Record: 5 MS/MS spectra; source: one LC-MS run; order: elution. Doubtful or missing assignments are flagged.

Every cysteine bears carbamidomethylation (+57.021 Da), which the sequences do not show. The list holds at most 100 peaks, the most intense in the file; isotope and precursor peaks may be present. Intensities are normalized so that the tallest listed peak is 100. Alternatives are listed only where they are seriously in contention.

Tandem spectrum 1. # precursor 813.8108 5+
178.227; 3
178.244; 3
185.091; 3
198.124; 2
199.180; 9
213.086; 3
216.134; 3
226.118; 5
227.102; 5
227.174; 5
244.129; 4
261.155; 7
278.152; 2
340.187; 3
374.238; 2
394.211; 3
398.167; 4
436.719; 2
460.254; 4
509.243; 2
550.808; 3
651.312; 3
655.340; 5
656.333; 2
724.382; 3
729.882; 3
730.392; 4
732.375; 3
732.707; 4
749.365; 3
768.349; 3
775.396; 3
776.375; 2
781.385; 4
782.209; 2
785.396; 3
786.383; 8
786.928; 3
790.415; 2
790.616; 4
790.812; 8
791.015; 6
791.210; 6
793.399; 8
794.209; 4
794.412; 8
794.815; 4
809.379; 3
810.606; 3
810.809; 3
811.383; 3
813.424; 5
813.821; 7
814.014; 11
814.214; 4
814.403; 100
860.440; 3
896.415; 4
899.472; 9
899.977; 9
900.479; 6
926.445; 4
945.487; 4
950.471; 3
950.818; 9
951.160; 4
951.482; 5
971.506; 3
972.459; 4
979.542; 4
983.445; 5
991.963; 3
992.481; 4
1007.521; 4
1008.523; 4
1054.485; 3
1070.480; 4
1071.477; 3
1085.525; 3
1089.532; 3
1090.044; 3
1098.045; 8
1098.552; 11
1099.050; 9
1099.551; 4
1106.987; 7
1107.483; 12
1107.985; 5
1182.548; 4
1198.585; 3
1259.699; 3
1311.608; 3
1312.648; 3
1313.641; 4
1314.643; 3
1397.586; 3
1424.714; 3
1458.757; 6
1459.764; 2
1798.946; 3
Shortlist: {"QGRPSPTS[Phospho]PVKPSSPASKPDGQPELPLTDREMEILNK isolated at M+1": "35%", "QGRPSPTSPVKPSS[Phospho]PASKPDGQPELPLTDREMEILNK isolated at M+1": "35%", "QGRPSPTSPVKPS[Phospho]SPASKPDGQPELPLTDREMEILNK isolated at M+1": "10%", "QGRPSPTSPVKPSSPAS[Phospho]KPDGQPELPLTDREMEILNK isolated at M+1": "5%"}
Positional isomers that this scan does not fully resolve.
Protein: CRK SH3-binding GNRP (Rapgef1, Q3UHC1)
Residues: 226-262
Peaks accounted for for the leading candidate: 244.129 -> y2-17, 261.155 -> y2, 340.187 -> internal PEL, 374.238 -> y3, 398.167 -> internal PDGQ, 509.243 -> b5-17, 656.333 -> b19^3+, 724.382 -> b7, 729.882 -> y12^2+, 730.392 -> y6-17, 732.375 -> y19^3+, 732.707 -> y19^3+ 13C, 793.399 -> b8-98, 899.472 -> y15^2+, 899.977 -> y15^2+ 13C, 900.479 -> y15^2+ 13C2, 926.445 -> b18-18^2+, 950.471 -> y26^3+, 1070.480 -> b10-17, 1071.477 -> b10-17 13C, 1089.532 -> y19-17^2+, 1098.045 -> y19^2+, 1098.552 -> y19^2+ 13C, 1099.050 -> y19^2+ 13C2, 1099.551 -> y19^2+ 13C3, 1182.548 -> b23^2+, 1198.585 -> b11-17, 1312.648 -> b12, 1313.641 -> b12 13C, 1314.643 -> b12 13C2, 1458.757 -> y12, 1459.764 -> y12 13C

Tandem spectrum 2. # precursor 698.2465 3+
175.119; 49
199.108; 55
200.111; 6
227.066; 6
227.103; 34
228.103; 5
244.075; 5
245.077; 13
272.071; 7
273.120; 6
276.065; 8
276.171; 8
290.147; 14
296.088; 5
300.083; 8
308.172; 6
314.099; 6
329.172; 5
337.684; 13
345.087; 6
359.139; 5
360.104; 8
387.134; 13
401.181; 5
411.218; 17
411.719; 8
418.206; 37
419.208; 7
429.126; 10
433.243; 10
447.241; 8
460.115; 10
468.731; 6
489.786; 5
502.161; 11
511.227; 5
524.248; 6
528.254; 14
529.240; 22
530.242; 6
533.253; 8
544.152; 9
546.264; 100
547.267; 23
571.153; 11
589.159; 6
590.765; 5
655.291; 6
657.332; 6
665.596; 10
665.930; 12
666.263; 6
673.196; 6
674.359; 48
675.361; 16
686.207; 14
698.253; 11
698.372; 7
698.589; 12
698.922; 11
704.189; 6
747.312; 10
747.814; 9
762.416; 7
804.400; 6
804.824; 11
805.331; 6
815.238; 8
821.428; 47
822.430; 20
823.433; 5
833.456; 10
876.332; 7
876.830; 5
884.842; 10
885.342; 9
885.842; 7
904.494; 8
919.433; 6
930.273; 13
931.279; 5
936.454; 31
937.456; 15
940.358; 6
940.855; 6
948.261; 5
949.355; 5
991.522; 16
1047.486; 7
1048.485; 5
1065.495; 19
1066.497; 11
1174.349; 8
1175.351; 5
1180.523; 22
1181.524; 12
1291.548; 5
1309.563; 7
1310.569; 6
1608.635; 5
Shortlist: {"PECDS[Phospho]DEDEDFKQQDR": "90%"}
Calculated mass: 2091.7365 Da
Precursor mass error: -9.0 ppm
Cleavages seen: 13 of 15
Residues the ladder does not order: P1-E2, S5-D6
Peaks accounted for: 175.119 -> y1, 199.108 -> a2, 200.111 -> a2 13C, 227.066 -> internal DE-18, 227.103 -> b2, 245.077 -> internal DE, 273.120 -> y2-17, 276.065 -> internal CD, 276.171 -> internal FK, 290.147 -> y2, 329.172 -> y5-17^2+, 337.684 -> y5^2+, 359.139 -> a3, 360.104 -> internal DED, 387.134 -> b3, 401.181 -> y3-17, 411.218 -> y6^2+, 411.719 -> y6^2+ 13C, 418.206 -> y3, 419.208 -> y3 13C, 468.731 -> y7^2+, 502.161 -> b4, 524.248 -> y8-18^2+, 528.254 -> y4-18, 529.240 -> y4-17, 530.242 -> y4-17 13C, 533.253 -> y8^2+, 546.264 -> y4, 547.267 -> y4 13C, 590.765 -> y9^2+, 655.291 -> y10^2+, 657.332 -> y5-17, 665.596 -> parent-98^3+, 665.930 -> parent-98^3+ 13C, 666.263 -> parent-98^3+ 13C2, 674.359 -> y5, 675.361 -> y5 13C, 686.207 -> b6-98, 698.253 -> parent^3+, 698.589 -> parent^3+ 13C, 698.922 -> parent^3+ 13C2, 747.312 -> y12-98^2+, 747.814 -> y12-98^2+ 13C, 804.400 -> y6-17, 804.824 -> y13-98^2+, 805.331 -> y13-98^2+ 13C, 821.428 -> y6, 822.430 -> y6 13C, 823.433 -> y6 13C2, 884.842 -> y14-98^2+, 885.342 -> y14-98^2+ 13C, 885.842 -> y14-98^2+ 13C2, 919.433 -> y7-17, 930.273 -> b8-98, 931.279 -> b8-98 13C, 936.454 -> y7, 937.456 -> y7 13C, 949.355 -> y15-98^2+, 1047.486 -> y8-18, 1048.485 -> y8-18 13C, 1065.495 -> y8, 1066.497 -> y8 13C, 1174.349 -> b10-98, 1175.351 -> b10-98 13C, 1180.523 -> y9, 1181.524 -> y9 13C, 1291.548 -> y10-18, 1309.563 -> y10, 1310.569 -> y10 13C, 1608.635 -> y13-98

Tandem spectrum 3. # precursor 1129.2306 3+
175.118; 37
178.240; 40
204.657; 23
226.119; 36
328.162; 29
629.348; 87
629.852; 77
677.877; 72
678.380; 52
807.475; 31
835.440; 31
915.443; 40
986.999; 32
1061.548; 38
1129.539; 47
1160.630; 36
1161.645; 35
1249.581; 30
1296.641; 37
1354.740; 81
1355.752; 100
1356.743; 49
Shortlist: {"APPS[Phospho]PHIAPSPWGPSSPTGQPPPGAQSSVVIFR isolated at M+2": "35%", "APPSPHIAPS[Phospho]PWGPSSPTGQPPPGAQSSVVIFR isolated at M+2": "15%", "APPSPHIAPSPWGPSS[Phospho]PTGQPPPGAQSSVVIFR isolated at M+2": "5%"}
Positional isomers that this scan does not fully resolve.
Peaks accounted for for the leading candidate: 175.118 -> y1, 226.119 -> internal QP, 629.348 -> y12^2+, 629.852 -> y12^2+ 13C, 677.877 -> y13^2+, 678.380 -> y13^2+ 13C, 807.475 -> y7, 1160.630 -> y11, 1354.740 -> y13, 1355.752 -> y13 13C

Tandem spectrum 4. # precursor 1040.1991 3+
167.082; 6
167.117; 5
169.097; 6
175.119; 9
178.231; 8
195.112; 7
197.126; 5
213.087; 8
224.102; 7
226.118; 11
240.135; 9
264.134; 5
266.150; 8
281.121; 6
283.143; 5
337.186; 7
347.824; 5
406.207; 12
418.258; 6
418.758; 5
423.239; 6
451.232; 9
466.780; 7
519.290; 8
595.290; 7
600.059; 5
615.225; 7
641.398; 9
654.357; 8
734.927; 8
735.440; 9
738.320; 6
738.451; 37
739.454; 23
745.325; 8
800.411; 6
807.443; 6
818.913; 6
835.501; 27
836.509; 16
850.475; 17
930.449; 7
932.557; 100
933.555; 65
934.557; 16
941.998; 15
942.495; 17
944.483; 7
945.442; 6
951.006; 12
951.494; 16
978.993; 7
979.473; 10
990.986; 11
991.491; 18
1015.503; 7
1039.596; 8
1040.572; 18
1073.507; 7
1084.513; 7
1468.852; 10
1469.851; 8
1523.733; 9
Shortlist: {"NS[Phospho]PGLGSLVSPHGPHMPPAASIPPPPGLGGIK isolated at M+2": "65%", "NSPGLGSLVS[Phospho]PHGPHMPPAASIPPPPGLGGIK isolated at M+2": "15%", "NSPGLGS[Phospho]LVSPHGPHMPPAASIPPPPGLGGIK isolated at M+2": "10%"}
Positional isomers that this scan does not fully resolve.
Protein: RING finger protein 214 (Rnf214, Q8BFU3)
Residues: 510-541
Peaks accounted for for the leading candidate: 167.117 -> internal PP-28, 169.097 -> internal PA, 195.112 -> internal PP, 240.135 -> internal PAA, 266.150 -> internal PPA, 281.121 -> b3-98, 337.186 -> internal PPAA, 418.258 -> y9^2+, 418.758 -> y9^2+ 13C, 451.232 -> b5-98, 466.780 -> y10^2+, 519.290 -> internal PPPGLG, 595.290 -> b7-98, 641.398 -> y7, 734.927 -> y16^2+, 738.451 -> y8, 739.454 -> y8 13C, 807.443 -> b9-98, 835.501 -> y9, 836.509 -> y9 13C, 932.557 -> y10, 933.555 -> y10 13C, 934.557 -> y10 13C2, 1084.513 -> b22-17^2+, 1468.852 -> y16, 1469.851 -> y16 13C

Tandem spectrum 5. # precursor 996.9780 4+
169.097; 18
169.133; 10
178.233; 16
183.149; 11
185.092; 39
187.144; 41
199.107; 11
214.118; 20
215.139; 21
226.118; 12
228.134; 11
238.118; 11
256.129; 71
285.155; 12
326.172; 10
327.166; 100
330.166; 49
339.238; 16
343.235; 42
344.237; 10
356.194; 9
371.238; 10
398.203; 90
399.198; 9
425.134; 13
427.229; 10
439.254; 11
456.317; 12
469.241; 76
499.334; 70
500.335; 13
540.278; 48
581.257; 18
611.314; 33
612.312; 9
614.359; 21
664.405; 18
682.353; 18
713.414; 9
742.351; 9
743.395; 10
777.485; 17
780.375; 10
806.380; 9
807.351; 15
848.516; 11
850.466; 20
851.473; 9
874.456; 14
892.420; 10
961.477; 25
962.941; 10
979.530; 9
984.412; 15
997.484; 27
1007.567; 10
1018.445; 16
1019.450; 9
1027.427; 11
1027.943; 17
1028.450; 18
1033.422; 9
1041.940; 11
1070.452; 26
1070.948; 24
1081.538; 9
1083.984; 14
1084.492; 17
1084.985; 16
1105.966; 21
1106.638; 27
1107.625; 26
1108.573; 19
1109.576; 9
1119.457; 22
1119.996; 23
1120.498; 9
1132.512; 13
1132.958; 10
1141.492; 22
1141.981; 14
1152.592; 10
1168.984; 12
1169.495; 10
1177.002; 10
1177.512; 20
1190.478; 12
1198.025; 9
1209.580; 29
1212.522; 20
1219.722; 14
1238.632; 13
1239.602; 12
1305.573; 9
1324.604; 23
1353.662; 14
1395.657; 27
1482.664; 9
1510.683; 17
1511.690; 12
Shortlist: {"TLDLPLKPEVLASDGVALES[Phospho]EDEEDSATEHQELPVK isolated at M+1": "95%"}
Calculated mass: 3982.8824 Da
Cleavages seen: 14 of 35
Protein: Testis-expressed protein 2 (Tex2, Q6ZPJ0)
Residues: 437-472
Residues the ladder does not order: T1-L2, L4-E9, A12-A17, L18-D22, S26-T28, Q31-E32, P34-K36
Peaks accounted for: 187.144 -> a2, 215.139 -> b2, 228.134 -> internal GVA, 326.172 -> internal DLP, 330.166 -> b3, 339.238 -> internal PLK, 343.235 -> y3, 344.237 -> y3 13C, 439.254 -> internal LDLP, 456.317 -> y4, 611.314 -> y11-17^2+, 664.405 -> internal PLKPEV, 713.414 -> y6, 806.380 -> y14^2+, 850.466 -> y7, 851.473 -> y7 13C, 962.941 -> y17-98^2+, 979.530 -> y8, 1007.567 -> b9, 1027.427 -> y18-98^2+, 1083.984 -> y19-98^2+, 1084.492 -> y19-98^2+ 13C, 1084.985 -> y19-98^2+ 13C2, 1106.638 -> b10, 1132.958 -> y19^2+, 1219.722 -> b11, 1238.632 -> y11, 1353.662 -> y12

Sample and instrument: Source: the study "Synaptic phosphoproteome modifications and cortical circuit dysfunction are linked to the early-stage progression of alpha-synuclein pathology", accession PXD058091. Sample: Mus musculus. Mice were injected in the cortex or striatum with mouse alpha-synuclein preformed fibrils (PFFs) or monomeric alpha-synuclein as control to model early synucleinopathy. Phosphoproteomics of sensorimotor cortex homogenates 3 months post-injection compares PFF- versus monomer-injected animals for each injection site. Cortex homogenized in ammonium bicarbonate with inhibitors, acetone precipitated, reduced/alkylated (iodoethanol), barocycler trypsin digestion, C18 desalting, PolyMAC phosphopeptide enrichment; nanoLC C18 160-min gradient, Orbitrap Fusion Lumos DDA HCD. Experimental condition: strain: C57; material: sensorimotor cortex homogenate; treatment: alpha-synuclein preformed fibrils; time: 3 months post-injection; extract: phosphopeptide enrichment (PolyMAC). enzyme=trypsin. Mass spectrometer Orbitrap Fusion Lumos, fragmentation HCD.